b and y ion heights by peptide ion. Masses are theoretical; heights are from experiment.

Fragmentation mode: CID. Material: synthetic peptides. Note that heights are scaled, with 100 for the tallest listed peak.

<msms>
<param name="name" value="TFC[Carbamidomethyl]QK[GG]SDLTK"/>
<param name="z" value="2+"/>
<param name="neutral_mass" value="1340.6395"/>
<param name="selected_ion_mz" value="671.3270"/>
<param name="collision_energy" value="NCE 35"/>
<m_z>248.160 249.123 361.245 390.179 409.154 467.254 476.271 537.213 547.269 563.304 620.803 779.350 805.441 866.383 933.500 981.409 1093.531 1094.494 1195.541</m_z>
<I>6.00 3.00 10.00 2.00 3.00 2.00 8.00 3.00 100.00 25.00 13.00 10.00 20.00 2.00 12.00 8.00 23.00 16.00 10.00</I>
<assignment>"y2" "b2" "y3" "b5²⁺" "b3" "y7²⁺" "y4" "b4" "y8²⁺" "y5" "y9²⁺" "b5" "y6" "b6" "y7" "b7" "y8" "b8" "b9"</assignment>
</msms>

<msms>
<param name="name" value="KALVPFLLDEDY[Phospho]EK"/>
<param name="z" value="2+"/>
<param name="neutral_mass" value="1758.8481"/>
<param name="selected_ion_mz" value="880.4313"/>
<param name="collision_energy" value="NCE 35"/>
<m_z>313.223 412.292 519.185 634.212 656.413 674.789 724.323 763.255 769.497 780.865 807.379 816.384 991.366 997.608 1104.450 1126.651 1241.678 1251.518 1348.571 1447.639 1484.707 1560.723 1613.750 1631.760</m_z>
<I>2.00 31.01 6.00 5.00 3.00 7.00 2.00 5.00 6.00 1.00 1.00 3.00 9.00 9.00 5.00 3.00 5.00 6.00 100.00 8.00 1.00 4.00 3.00 4.00</I>
<assignment>"b3" "b4" "y3" "y4" "b6" "y10²⁺" "y11²⁺" "y5" "b7" "y12²⁺" "b13²⁺" "y13²⁺" "y7" "b9" "y8" "b10" "b11" "y9" "y10" "y11" "b12" "y12" "b13" "y13"</assignment>
</msms>

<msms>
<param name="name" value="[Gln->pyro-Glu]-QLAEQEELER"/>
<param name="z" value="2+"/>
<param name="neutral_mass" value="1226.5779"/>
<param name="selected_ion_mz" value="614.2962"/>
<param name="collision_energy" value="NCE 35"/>
<m_z>175.119 225.123 296.160 304.162 338.169 402.198 417.246 425.203 466.720 502.238 546.288 553.262 558.780 675.331 682.304 803.389 811.347 924.431 932.432 1053.474</m_z>
<I>8.00 5.00 14.00 36.01 2.00 6.00 54.98 52.98 46.00 52.00 46.00 37.99 3.00 68.99 37.01 100.00 40.99 35.01 9.00 37.99</I>
<assignment>"y1" "b2" "b3" "y2" "y5²⁺" "y6²⁺" "y3" "b4" "y7²⁺" "y8²⁺" "y4" "b5" "y9²⁺" "y5" "b6" "y6" "b7" "b8" "y7" "b9"</assignment>
</msms>

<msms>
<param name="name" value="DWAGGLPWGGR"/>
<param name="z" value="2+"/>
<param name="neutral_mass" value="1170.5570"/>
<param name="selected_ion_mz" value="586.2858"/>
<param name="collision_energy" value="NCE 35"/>
<m_z>289.162 302.114 343.193 373.151 430.172 435.733 475.241 487.194 528.772 572.294 600.278 685.378 697.330 742.399 799.421 870.458 883.410</m_z>
<I>5.00 21.00 2.00 12.00 8.00 4.00 2.00 7.00 4.00 100.00 43.99 8.00 2.00 13.00 41.99 43.99 4.00</I>
<assignment>"y3" "b2" "y6²⁺" "b3" "b4" "y9²⁺" "y4" "b5" "y10²⁺" "y5" "b6" "y6" "b7" "y7" "y8" "y9" "b8"</assignment>
</msms>

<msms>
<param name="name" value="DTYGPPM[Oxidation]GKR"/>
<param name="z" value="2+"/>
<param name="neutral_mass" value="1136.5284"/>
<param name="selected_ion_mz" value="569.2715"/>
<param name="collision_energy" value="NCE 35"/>
<m_z>175.119 217.082 303.214 351.192 360.235 380.145 437.167 461.234 507.271 511.758 534.219 604.324 701.376 758.398 778.308 921.461 963.424</m_z>
<I>4.00 3.00 4.00 33.01 5.00 41.99 16.00 87.99 3.00 100.00 1.00 12.00 56.98 58.01 2.00 10.00 3.00</I>
<assignment>"y1" "b2" "y2" "y6²⁺" "y3" "b3" "b4" "y8²⁺" "y4" "y9²⁺" "b5" "y5" "y6" "y7" "b7" "y8" "b9"</assignment>
</msms>